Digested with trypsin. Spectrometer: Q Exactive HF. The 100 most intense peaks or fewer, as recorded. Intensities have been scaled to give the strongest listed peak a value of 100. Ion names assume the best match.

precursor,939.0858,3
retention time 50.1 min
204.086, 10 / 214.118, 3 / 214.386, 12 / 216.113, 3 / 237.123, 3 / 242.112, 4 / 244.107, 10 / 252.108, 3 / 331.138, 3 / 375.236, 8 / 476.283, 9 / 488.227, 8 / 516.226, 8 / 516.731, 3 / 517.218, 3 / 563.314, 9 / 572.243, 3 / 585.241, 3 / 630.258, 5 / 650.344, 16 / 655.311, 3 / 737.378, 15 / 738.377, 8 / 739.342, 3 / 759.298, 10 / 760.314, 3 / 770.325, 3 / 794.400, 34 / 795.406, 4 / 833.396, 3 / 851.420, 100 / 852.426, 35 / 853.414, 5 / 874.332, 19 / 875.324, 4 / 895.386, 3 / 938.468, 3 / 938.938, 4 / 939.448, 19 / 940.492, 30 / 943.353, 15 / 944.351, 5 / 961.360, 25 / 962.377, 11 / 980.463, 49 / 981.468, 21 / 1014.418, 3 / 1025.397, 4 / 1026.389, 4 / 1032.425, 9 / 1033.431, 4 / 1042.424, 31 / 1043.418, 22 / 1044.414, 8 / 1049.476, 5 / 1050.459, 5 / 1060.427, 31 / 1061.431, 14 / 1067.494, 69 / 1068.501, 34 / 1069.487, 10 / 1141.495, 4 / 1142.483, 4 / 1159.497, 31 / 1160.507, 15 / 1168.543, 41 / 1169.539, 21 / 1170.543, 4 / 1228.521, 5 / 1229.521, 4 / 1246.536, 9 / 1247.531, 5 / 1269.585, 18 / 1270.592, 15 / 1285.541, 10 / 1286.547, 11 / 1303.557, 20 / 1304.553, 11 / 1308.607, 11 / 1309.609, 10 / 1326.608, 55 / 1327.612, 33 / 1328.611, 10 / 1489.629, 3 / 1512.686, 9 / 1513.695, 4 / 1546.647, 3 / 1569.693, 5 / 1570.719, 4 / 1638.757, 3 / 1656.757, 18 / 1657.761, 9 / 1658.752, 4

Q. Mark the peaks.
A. {"216.113": "GW-CO internal", "237.123": "a2", "244.107": "GW internal", "252.108": "NH internal", "331.138": "SGW internal", "375.236": "y3", "476.283": "y4", "488.227": "a4", "516.226": "b4", "563.314": "y5", "630.258": "b5", "650.344": "y6", "737.378": "y7", "738.377": "y7 isotope", "759.298": "b6", "794.400": "y8", "795.406": "y8 isotope", "851.420": "y9", "852.426": "y9 isotope", "874.332": "b7", "943.353": "b8-H2O", "944.351": "b8-H2O isotope", "961.360": "b8", "980.463": "y10", "981.468": "y10 isotope", "1042.424": "b9-H2O", "1043.418": "b9-H2O isotope", "1044.414": "b9-H2O 2nd isotope", "1049.476": "y11-H2O", "1050.459": "y11-NH3", "1060.427": "b9", "1061.431": "b9 isotope", "1067.494": "y11", "1068.501": "y11 isotope", "1141.495": "b10-H2O", "1142.483": "b10-NH3", "1159.497": "b10", "1160.507": "b10 isotope", "1168.543": "y12", "1169.539": "y12 isotope", "1170.543": "y12 2nd isotope", "1228.521": "b11-H2O", "1229.521": "b11-H2O isotope", "1246.536": "b11", "1247.531": "b11 isotope", "1269.585": "y13", "1270.592": "y13 isotope", "1285.541": "b12-H2O", "1286.547": "b12-H2O isotope", "1303.557": "b12", "1304.553": "b12 isotope", "1308.607": "y14-H2O", "1309.609": "y14-H2O isotope", "1326.608": "y14", "1327.612": "y14 isotope", "1328.611": "y14 2nd isotope", "1489.629": "b13", "1512.686": "y15", "1513.695": "y15 isotope", "1546.647": "b14", "1569.693": "y16", "1656.757": "y17", "1657.761": "y17 isotope", "1658.752": "y17 2nd isotope"}

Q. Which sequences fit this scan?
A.
#1 TYNHNEDSVVSGWGTTSEGGSSSTSLR [99%]

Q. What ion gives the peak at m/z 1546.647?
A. For m/z 1546.647, the assignment is b14: the first 14 residues (TYNHNEDSVVSGWG), charge 1+.

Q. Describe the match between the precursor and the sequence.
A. The error is +1.0 ppm, given a calculated m/z of 939.0849.